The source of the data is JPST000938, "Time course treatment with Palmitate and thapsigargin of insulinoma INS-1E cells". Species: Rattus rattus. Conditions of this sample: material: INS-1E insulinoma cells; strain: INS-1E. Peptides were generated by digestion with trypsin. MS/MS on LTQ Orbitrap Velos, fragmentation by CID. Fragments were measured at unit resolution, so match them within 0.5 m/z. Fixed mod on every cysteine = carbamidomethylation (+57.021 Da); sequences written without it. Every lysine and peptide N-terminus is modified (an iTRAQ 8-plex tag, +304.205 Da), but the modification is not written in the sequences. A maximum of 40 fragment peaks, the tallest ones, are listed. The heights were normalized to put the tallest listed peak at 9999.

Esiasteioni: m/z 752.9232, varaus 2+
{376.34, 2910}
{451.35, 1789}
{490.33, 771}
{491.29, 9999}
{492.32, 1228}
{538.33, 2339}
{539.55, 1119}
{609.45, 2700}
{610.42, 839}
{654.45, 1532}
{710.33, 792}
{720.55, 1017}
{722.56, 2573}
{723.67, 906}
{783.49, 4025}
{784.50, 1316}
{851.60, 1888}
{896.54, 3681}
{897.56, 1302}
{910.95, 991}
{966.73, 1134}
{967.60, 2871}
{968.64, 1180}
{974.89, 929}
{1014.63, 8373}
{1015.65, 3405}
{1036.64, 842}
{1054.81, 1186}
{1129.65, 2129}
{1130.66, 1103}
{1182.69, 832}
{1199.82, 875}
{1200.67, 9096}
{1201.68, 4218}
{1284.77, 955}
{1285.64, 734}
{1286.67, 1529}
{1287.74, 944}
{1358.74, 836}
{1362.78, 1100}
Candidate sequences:
- ADYEIASK [firm]
Modifications: only the fixed ones
Monoisotopic mass: 1503.8394 Da
Precursor mass error: -5.0 ppm
Explained intensity: 67%
Bond coverage: 7 of 7
Neutral mass: 1503.832 Da
Residues whose order the peaks leave open: none
Assignments:
b1: 376.34
y1: 451.35
b2: 491.29
b2 M+1: 492.32
y2: 538.33
y3: 609.45
y3 M+1: 610.42
b3: 654.45
y4: 722.56
y4 M+1: 723.67
b4: 783.49
b4 M+1: 784.50
y5: 851.60
b5: 896.54
b5 M+1: 897.56
b6: 967.60
b6 M+1: 968.64
y6: 1014.63
y6 M+1: 1015.65
b7-H2O: 1036.64
y7: 1129.65
y7 M+1: 1130.66